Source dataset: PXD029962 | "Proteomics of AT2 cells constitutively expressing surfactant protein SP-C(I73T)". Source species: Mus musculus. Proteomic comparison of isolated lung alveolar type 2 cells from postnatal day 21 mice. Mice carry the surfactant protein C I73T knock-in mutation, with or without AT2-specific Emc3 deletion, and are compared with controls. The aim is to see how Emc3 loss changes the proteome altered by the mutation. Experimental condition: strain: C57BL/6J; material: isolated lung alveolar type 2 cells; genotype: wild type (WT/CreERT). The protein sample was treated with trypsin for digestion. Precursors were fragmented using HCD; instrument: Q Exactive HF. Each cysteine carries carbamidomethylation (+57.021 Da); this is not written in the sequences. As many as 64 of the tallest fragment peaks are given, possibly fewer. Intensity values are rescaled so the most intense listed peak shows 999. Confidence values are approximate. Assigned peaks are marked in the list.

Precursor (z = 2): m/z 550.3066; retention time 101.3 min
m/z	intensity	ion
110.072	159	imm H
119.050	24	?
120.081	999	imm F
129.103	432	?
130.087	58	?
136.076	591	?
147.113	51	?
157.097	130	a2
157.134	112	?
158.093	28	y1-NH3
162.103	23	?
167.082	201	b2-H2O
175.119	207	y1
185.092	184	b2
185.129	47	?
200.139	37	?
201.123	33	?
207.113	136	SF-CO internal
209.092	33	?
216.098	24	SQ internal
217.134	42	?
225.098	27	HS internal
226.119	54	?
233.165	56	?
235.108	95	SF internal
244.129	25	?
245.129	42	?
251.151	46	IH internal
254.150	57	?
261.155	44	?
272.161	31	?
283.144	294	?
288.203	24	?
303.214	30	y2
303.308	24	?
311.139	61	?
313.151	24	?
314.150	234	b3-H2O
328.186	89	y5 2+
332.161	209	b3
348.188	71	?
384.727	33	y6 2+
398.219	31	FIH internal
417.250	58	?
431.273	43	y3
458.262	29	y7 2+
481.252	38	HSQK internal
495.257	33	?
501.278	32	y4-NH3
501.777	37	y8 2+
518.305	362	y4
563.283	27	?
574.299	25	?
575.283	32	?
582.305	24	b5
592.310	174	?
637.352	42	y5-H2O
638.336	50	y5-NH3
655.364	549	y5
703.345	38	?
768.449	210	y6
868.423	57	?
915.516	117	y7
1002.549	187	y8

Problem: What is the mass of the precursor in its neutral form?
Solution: Evaluating 2 × (m/z − 1.00728) gives 1098.599 Da.

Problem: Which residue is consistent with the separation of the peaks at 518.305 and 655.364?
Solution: The spacing comes out at 137.059. That corresponds to histidine (H), residue mass 137.059.

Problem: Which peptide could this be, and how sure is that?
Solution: PSFIHSQKR
Conf.: 99%
Not ruled out: none found

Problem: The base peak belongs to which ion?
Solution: Ion imm F is the peak at m/z 120.081: the immonium ion of phenylalanine.

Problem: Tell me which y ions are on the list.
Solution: y1, y2, y3, y4, y5, y6, y7 and y8.

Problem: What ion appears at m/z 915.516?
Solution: Identity of m/z 915.516: y7 - the last 7 residues (FIHSQKR), charge 1+.

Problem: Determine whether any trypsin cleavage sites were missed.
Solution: Yes, 1: after K8.